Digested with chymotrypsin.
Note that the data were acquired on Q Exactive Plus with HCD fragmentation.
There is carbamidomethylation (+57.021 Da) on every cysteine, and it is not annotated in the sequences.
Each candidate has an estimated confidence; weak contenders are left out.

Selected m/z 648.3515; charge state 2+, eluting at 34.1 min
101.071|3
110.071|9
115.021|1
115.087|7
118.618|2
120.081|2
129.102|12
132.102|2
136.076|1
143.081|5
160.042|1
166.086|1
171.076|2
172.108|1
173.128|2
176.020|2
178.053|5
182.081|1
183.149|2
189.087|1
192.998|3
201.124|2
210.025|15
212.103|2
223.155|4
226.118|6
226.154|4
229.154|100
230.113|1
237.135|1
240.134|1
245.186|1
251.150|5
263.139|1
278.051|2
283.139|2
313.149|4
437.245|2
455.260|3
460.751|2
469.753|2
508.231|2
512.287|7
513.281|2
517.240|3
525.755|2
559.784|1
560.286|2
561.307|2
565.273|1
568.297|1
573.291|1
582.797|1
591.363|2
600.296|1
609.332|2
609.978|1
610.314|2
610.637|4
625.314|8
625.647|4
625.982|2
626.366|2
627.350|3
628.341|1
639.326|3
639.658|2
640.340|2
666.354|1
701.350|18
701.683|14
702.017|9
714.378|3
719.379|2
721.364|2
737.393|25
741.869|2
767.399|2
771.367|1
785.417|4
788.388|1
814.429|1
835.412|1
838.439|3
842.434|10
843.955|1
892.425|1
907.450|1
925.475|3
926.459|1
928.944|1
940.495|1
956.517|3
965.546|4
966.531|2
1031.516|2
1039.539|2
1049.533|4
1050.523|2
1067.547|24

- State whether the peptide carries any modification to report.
  None.

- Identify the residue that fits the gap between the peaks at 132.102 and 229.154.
  The interval measures 97.052 and matches proline (P), residue mass 97.053.

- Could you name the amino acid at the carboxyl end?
  The residue is leucine or isoleucine (L/I).

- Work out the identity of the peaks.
  132.102 [y1] | 229.154 [y2] | 965.546 [y10] | 143.081 [b2] | 230.113 [b3] | 627.350 [b7] | 714.378 [b8] | 785.417 [b9] | 842.434 [b10] | 1067.547 [b12] | 582.797 [b13²⁺] | 437.245 [y4-NH3] | 212.103 [b3-H2O] | 313.149 [b4-H2O] | 609.332 [b7-H2O] | 610.314 [b7-NH3] | 767.399 [b9-H2O] | 1049.533 [b12-H2O] | 1050.523 [b12-NH3] | 115.087 [a2] | 171.076 [internal ST-H2O] | 189.087 [internal ST] | 226.118 [internal PQ] | 226.154 [internal PK] | 283.139 [internal GPQ] | 455.260 [internal PKASA] | 101.071 [imm. Q]

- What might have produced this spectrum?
  AASTPKASAGPQPL, probability 0.99

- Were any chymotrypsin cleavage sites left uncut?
  The peptide contains none.

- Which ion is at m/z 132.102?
  The peak at m/z 132.102 belongs to y1, i.e. the last residue (L), charge 1+.

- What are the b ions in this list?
  b2, b3, b7, b8, b9, b10, b12 and b13.